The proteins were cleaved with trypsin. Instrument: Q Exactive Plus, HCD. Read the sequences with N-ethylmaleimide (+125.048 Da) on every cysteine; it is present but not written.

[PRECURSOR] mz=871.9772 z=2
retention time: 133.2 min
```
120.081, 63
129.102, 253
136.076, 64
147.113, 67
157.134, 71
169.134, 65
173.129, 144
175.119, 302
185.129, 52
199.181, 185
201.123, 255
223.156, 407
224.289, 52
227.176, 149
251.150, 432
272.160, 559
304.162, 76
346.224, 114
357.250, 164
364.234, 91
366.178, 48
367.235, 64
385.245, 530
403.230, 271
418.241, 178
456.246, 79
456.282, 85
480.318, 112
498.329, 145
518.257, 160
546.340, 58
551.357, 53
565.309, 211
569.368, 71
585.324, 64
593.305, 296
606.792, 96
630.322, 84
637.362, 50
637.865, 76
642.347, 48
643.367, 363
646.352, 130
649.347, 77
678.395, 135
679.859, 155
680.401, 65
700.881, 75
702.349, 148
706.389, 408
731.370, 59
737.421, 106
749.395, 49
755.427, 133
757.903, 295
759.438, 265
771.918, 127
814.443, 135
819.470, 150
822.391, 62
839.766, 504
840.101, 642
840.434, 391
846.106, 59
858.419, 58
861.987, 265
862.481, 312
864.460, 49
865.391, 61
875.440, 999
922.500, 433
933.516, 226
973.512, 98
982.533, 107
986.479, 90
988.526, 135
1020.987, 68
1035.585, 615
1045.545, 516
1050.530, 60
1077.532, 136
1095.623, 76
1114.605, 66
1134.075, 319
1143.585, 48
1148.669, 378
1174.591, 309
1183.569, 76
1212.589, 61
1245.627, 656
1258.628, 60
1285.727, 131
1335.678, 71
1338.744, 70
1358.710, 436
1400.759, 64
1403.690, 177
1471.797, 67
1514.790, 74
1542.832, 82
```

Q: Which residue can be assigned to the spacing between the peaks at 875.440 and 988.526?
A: Gap 113.086: leucine or isoleucine (L/I), residue mass 113.084.

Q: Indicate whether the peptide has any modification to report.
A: Nope.

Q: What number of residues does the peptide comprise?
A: Its length is 16 residues.

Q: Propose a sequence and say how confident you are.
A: TVAIIAEGIPENMTRK, 99%

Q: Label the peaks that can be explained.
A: 147.113 (y1) | 649.347 (y5) | 875.440 (y7) | 988.526 (y8) | 1045.545 (y9) | 1174.591 (y10) | 1245.627 (y11) | 1358.710 (y12) | 679.859 (y12++) | 1471.797 (y13) | 1542.832 (y14) | 771.918 (y14++) | 201.123 (b2) | 272.160 (b3) | 385.245 (b4) | 498.329 (b5) | 569.368 (b6) | 755.427 (b8) | 129.102 (y1-H2O) | 858.419 (y7-NH3) | 367.235 (b4-H2O) | 480.318 (b5-H2O) | 551.357 (b6-H2O) | 680.401 (b7-H2O) | 737.421 (b8-H2O) | 173.129 (a2) | 357.250 (a4)